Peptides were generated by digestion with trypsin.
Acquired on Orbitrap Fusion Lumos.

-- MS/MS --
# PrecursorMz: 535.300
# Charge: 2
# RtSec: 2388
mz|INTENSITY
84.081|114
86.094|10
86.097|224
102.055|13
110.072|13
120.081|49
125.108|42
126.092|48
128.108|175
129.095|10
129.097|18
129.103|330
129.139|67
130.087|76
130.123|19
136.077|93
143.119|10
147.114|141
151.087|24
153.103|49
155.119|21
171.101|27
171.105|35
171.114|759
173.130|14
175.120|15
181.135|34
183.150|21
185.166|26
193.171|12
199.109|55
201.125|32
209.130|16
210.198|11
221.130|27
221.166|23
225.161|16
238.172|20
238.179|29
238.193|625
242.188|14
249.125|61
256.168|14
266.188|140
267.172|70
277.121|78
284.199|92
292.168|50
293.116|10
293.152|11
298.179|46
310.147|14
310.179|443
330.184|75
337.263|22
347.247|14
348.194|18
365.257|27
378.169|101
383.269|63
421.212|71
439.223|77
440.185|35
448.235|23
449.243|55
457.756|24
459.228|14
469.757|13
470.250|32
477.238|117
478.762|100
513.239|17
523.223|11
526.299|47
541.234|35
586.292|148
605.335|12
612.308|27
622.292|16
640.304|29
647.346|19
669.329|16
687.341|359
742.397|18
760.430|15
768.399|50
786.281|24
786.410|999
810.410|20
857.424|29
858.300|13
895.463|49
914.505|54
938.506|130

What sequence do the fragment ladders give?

Precursor: m/z 535.300; charge: 2+; neutral mass: 1068.585 Da.

y ladder as read from the C-terminus, with water plus a proton (19.018) as the base:
y1 147.114: +128.096 = K
y2 310.179: +163.065 = Y
y3 439.223: +129.044 = E
y4 586.292: +147.069 = F
y5 687.341: +101.049 = T
y6 786.410: +99.069 = V
y7 914.505: +128.095 = K
What remains between the final y ion and the whole peptide (MH+)? 155.09 = L/I with the terminal +42.01

b ladder (N-terminus first), start = proton (1.007):
b ion 284.199: +283.192 = unidentified residues
b ion 383.269: +99.070 = V
b ion 760.430: +377.161 = unidentified residues
Difference between MH+ less water and the last b ion: 291.15 = a gap (could be K + Y, in either order)

Match = [Acetyl]-IKVTFEYK, mass (calc.) = 1068.586 Da. The steps do not tell L from I, so the letters chosen there are not shown by the ladders.

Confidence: fairly high
Explained peaks:
84.08	K-NH3 immonium
86.10	L/I immonium
102.06	E immonium
120.08	F immonium
128.11	a1
129.10	y1-H2O
130.09	y1-NH3
136.08	Y immonium
147.11	y1
173.13	int VT-CO
201.13	int VT
221.13	int TF-CO
249.13	int TF
266.19	b2-H2O
267.17	b2-NH3
277.12	int FE
284.20	b2
292.17	y2-H2O
293.12	int EY
293.15	y2-NH3
310.18	y2
330.18	int VTF-H2O
348.19	int VTF
365.26	b3-H2O
378.17	int TFE
383.27	b3
421.21	y3-H2O
439.22	y3
440.19	int FEY
449.24	y7-NH3^2
457.76	y7^2
477.24	int VTFE
526.30	parent-H2O^2
541.23	int TFEY
586.29	y4
669.33	y5-H2O
687.34	y5
760.43	b6
768.40	y6-H2O
786.41	y6
914.51	y7